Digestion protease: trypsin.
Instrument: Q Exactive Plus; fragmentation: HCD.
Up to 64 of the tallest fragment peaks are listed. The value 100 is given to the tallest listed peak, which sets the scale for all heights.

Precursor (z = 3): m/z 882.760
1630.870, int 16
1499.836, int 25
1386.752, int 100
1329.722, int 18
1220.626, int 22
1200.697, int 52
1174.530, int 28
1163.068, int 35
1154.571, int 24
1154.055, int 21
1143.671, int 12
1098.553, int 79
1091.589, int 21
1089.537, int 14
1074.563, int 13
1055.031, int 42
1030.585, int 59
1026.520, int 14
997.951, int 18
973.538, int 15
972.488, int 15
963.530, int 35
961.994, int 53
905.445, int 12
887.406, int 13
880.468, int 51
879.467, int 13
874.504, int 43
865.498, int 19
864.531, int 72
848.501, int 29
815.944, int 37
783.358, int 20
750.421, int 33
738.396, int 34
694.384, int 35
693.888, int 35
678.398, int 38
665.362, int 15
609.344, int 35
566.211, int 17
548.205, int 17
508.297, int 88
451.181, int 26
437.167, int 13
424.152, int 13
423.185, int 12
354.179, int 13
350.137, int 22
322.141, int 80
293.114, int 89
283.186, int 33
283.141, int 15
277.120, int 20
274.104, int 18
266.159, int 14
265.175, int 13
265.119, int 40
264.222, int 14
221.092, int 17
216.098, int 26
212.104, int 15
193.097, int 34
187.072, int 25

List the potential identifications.
TGYESGEYEMLGEGLGVK[+8.0142]ETPQQK[+8.0142] (secure)

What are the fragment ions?
internal-GE at 187.072, internal-GY-CO at 193.097, internal-GY at 221.092, internal-YE-CO at 265.119, y2-H2O at 265.175, y2-NH3 at 266.159, internal-ESG at 274.104, y2 at 283.186, internal-YE at 293.114, b3 at 322.141, internal-GYE at 350.137, internal-PQQ at 354.179, a4 at 423.185, internal-YEM at 424.152, internal-GYES at 437.167, b4 at 451.181, y4 at 508.297, y5 at 609.344, y12 2+ at 665.362, y13 2+ at 693.888, y13 2+ 13C at 694.384, y6 at 738.396, y14 2+ at 750.421, y15 2+ at 815.944, y7 at 874.504, y16 2+ at 880.468, y17 2+ at 961.994, y18 2+ at 1026.520, y9 at 1030.585, y19 2+ at 1055.031, y20-H2O 2+ at 1089.537, y20 2+ at 1098.553, y10 at 1143.671, y21-H2O 2+ at 1154.055, y21-NH3 2+ at 1154.571, y21 2+ at 1163.068, y11 at 1200.697, y12 at 1329.722, y13 at 1386.752, y14 at 1499.836, y15 at 1630.870

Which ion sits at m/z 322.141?
The m/z 322.141 peak is b3, meaning the first 3 residues (TGY), charge 1+.